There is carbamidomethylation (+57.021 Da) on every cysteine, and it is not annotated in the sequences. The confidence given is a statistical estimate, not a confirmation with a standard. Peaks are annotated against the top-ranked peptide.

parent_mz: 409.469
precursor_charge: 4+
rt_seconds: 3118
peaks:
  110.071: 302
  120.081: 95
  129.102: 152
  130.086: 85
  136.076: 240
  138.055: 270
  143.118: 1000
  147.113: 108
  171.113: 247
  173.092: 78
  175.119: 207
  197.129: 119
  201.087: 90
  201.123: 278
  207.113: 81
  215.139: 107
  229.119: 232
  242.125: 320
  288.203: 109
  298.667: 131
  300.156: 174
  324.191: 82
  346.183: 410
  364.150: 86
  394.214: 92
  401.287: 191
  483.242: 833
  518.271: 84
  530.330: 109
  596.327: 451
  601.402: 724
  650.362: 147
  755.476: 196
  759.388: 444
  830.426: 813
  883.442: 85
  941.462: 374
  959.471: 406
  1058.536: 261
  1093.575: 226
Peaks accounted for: y1 +K at 147.113; y4 +HAY at 518.271; y7 +DIH at 883.442; y9 +PL at 1093.575; y1-H2O at 129.102; y1-NH3 at 130.086; b3-H2O at 324.191; a2 at 215.139; Imm-H at 110.071; Imm-Y at 136.076
Proposed sequence: EIVAEPLDIHHAYK (prob. 80%) / other (prob. 20%)

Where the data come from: The proteins had been digested by trypsin. The measurements were made on Orbitrap Exploris 480.